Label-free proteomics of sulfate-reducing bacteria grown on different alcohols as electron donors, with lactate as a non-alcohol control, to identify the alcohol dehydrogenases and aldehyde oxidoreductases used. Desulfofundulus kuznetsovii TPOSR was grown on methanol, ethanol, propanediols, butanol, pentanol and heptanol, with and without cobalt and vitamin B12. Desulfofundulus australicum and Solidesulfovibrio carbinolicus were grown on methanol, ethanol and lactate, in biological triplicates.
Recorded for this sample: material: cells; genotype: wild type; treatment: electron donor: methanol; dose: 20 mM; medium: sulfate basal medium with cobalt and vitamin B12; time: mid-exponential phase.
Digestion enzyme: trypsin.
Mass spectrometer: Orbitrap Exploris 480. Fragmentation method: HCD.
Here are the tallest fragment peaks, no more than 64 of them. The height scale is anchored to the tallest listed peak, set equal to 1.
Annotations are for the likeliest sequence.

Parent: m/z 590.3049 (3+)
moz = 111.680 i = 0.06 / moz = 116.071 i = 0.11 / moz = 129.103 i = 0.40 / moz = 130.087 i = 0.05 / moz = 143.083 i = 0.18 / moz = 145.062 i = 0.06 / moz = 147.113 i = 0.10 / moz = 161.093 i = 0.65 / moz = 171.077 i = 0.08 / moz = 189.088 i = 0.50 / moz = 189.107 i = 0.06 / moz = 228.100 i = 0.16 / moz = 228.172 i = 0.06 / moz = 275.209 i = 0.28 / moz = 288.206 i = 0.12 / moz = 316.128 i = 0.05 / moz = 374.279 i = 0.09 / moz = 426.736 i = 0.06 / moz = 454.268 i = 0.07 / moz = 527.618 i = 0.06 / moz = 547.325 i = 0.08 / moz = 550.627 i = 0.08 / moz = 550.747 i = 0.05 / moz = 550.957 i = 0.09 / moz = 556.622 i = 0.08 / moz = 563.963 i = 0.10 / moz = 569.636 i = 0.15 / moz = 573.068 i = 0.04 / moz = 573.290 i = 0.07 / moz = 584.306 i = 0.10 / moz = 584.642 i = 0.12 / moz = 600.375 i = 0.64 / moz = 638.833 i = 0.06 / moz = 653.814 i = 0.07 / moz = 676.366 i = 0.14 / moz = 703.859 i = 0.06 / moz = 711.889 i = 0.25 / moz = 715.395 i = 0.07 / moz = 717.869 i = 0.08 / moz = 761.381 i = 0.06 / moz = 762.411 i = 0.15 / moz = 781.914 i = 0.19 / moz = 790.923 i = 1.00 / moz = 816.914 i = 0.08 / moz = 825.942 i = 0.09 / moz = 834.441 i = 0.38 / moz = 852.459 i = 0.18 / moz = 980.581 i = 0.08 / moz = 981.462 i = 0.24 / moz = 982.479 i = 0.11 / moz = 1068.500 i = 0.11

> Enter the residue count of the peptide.
Number of residues: 16.

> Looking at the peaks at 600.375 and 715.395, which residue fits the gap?
The distance between the peaks is 115.020, which fits the residue mass of aspartate (D), 115.027.

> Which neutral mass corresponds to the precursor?
The neutral mass is 1767.893 Da, from (m/z − 1.00728) × 3.

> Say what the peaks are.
{"790.923": "y14++", "161.093": "a2", "600.375": "y5", "189.088": "b2", "129.103": "y1-H2O", "834.441": "y15++", "275.209": "y2", "711.889": "y12++", "781.914": "y14-H2O++", "852.459": "y7", "228.100": "b3-H2O", "762.411": "y13++", "676.366": "y11++", "584.642": "prec-NH3+++", "147.113": "y1", "584.306": "prec-H2O+++", "374.279": "y3", "547.325": "y9++", "171.077": "b2-H2O", "715.395": "y6", "454.268": "internal PEVK", "145.062": "internal SG", "426.736": "y7++", "527.618": "y14+++", "228.172": "internal VK", "130.087": "y1-NH3"}

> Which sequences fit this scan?
TSGTAEELKHDPEVKK
Conf.: very likely